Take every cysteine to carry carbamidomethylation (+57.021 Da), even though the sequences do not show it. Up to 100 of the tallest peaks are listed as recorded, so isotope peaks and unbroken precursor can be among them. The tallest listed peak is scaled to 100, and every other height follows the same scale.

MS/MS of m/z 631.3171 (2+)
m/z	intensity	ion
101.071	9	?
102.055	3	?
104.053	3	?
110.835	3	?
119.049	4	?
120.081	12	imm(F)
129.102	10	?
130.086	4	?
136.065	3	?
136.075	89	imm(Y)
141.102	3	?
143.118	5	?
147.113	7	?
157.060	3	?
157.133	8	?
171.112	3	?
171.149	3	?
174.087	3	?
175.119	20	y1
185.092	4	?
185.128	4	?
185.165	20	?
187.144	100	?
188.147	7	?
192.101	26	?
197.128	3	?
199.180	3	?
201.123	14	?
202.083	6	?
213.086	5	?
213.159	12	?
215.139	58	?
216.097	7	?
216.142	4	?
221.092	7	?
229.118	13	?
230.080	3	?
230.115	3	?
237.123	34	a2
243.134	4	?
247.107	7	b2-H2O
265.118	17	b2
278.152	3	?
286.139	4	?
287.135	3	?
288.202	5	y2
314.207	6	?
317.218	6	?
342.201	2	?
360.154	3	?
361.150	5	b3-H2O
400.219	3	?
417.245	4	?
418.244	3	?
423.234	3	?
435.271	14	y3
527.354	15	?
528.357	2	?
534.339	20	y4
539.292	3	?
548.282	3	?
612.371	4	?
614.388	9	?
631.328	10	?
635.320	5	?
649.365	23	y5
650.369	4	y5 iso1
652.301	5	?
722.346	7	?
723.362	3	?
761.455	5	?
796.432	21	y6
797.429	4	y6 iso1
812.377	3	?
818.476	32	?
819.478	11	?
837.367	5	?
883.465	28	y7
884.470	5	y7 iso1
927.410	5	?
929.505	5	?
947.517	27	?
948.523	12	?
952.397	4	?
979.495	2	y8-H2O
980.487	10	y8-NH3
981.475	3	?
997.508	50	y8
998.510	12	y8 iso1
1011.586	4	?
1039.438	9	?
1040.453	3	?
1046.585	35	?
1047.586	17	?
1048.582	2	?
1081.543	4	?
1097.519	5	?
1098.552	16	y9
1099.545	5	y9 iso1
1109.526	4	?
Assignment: YTNSFDVFIR [confident, 99%]
PTMs: none
Calculated mass: 1260.6139 Da
Mass error: +4.6 ppm
Matched intensity: 37%
Bond coverage: 9 of 9
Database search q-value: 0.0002
Neutral mass: 1260.620 Da
Order not shown by the fragments: none

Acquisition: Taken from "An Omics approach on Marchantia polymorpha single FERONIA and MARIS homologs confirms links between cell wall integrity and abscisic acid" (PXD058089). Taxonomy: Marchantia polymorpha. Sample details: run type: fraction series; material: thallus with rhizoids; pooled conditions: Tak-1, Tak-2, Mpfer-1, Mpmri-1; extract: strong cation exchange fractionation; fraction: SCX fraction 7. Proteins were subjected to digestion with trypsin. Fragment spectra were generated by HCD and measured on Q Exactive Plus.